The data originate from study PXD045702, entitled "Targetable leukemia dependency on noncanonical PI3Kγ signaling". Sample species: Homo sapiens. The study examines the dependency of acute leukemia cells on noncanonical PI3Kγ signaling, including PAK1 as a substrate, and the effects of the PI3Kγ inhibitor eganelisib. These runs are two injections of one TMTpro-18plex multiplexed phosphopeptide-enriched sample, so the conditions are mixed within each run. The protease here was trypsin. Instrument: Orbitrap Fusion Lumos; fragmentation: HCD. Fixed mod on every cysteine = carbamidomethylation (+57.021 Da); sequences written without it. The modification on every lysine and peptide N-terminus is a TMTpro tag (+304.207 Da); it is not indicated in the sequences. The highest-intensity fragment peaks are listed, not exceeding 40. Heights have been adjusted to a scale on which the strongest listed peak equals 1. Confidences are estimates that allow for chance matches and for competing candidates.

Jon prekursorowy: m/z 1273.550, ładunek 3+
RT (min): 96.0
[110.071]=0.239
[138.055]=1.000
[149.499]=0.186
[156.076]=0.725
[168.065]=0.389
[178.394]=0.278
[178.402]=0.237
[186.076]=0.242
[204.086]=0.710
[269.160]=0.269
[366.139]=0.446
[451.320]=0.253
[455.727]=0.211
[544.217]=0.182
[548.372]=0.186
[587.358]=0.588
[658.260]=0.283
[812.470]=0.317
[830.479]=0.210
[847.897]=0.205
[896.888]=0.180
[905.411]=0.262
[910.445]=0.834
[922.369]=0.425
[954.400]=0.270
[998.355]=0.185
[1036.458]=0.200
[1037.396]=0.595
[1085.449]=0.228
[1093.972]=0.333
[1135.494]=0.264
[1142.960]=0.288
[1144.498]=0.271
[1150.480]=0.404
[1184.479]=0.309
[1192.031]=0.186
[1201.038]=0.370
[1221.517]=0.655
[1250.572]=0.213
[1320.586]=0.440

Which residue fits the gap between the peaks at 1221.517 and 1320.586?
The observed gap, 99.069, agrees with the residue mass of valine (V), 99.068.

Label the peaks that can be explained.
110.071 -> immonium H; 156.076 -> y1; 269.160 -> y2; 455.727 -> b5++; 544.217 -> y4; 587.358 -> b3-H3PO4; 658.260 -> y5; 812.470 -> b5-H3PO4; 847.897 -> b13-H3PO4++; 896.888 -> b13++; 905.411 -> b14-H3PO4++; 910.445 -> b5; 922.369 -> y7; 954.400 -> b14++; 1036.458 -> b16-H3PO4++; 1037.396 -> y8; 1085.449 -> b16++; 1093.972 -> b17-H3PO4++; 1142.960 -> b17++; 1144.498 -> b18-H3PO4++; 1150.480 -> y9; 1184.479 -> b18-H2O++; 1201.038 -> b19-H3PO4++; 1221.517 -> y10; 1250.572 -> b20-H3PO4++; 1320.586 -> y11

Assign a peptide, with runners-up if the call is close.
GRS(ph)PQPPAEEDEDDFDDTLVAIDTYNCDLH
Conf.: very high